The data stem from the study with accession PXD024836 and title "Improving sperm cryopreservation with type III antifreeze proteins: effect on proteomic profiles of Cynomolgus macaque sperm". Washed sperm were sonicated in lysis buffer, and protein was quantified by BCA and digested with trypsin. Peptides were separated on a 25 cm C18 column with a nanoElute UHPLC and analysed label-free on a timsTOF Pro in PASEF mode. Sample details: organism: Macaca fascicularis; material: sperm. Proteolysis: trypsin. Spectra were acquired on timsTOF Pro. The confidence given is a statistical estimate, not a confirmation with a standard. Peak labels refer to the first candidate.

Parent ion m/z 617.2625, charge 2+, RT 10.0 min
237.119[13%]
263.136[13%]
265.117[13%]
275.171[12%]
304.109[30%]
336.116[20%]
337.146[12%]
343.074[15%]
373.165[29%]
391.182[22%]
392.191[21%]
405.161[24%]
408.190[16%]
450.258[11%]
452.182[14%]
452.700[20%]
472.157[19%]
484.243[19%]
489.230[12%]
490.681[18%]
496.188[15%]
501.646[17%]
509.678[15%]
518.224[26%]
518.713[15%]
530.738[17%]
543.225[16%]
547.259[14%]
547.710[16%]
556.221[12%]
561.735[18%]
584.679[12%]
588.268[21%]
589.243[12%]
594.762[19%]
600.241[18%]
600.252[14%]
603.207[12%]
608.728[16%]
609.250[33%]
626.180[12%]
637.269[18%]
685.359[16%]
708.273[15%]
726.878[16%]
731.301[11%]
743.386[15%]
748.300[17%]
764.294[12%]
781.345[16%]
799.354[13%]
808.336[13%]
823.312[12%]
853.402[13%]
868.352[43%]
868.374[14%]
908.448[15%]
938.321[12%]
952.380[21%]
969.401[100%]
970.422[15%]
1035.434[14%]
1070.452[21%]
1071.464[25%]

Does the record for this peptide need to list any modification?
No modification to report.

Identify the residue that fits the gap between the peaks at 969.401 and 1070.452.
The gap is 101.051, which matches threonine (T), residue mass 101.048.

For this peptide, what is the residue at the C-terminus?
K (lysine).

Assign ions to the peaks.
391.182,y3
781.345,y6
868.374,y7
969.401,y8
1070.452,y9
265.117,b2
373.165,y3-H2O
952.380,y8-NH3
237.119,a2
405.161,internal TTSD
1071.464,y9 M+1

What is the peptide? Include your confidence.
* YTTSDFQEDK | 99%

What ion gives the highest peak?
You are looking at y8 at m/z 969.401, which corresponds to the last 8 residues (TSDFQEDK), charge 1+.

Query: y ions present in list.
y3, y6, y7, y8 and y9.

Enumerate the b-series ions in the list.
b2.

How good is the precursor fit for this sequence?
The theoretical value, m/z 617.2671, yields a relative error of -7.5 ppm.